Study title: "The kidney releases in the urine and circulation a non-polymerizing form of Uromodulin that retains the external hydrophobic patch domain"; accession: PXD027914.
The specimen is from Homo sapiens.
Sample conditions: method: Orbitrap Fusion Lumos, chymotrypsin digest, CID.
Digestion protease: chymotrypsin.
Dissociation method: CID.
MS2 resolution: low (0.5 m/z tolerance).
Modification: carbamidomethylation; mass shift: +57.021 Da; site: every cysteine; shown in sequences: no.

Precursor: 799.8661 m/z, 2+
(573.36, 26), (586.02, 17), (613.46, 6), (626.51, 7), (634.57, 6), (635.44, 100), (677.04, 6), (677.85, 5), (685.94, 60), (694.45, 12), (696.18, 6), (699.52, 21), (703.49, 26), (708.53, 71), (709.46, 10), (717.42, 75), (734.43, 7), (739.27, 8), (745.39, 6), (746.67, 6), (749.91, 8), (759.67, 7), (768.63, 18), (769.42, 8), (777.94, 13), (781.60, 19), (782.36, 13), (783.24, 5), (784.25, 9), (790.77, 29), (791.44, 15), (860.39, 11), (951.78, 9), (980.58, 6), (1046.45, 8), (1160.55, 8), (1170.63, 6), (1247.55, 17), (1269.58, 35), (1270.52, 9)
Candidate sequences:
* DLTPNYRGENSWF (0.99)
Chemical formula: C72H99N19O23
Mass error: +1.0 ppm
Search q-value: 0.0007
Source protein: Amino acid transporter heavy chain SLC3A2 (SLC3A2, P08195)
Residues: 307-319
Organism: Homo sapiens
Measured neutral mass: 1597.718 Da
Order taken from the database: D1-L2, P4-R7, G8-E9
Identified fragments: 635.44 [y10^2+]; 717.42 [b12^2+]; 685.94 [y11^2+]; 1269.58 [y10]; 790.77 [parent-H2O^2+]; 1247.55 [b11]; 860.39 [b7]; 1270.52 [y10 iso1]; 739.27 [y6]; 1160.55 [b10]; 1046.45 [b9]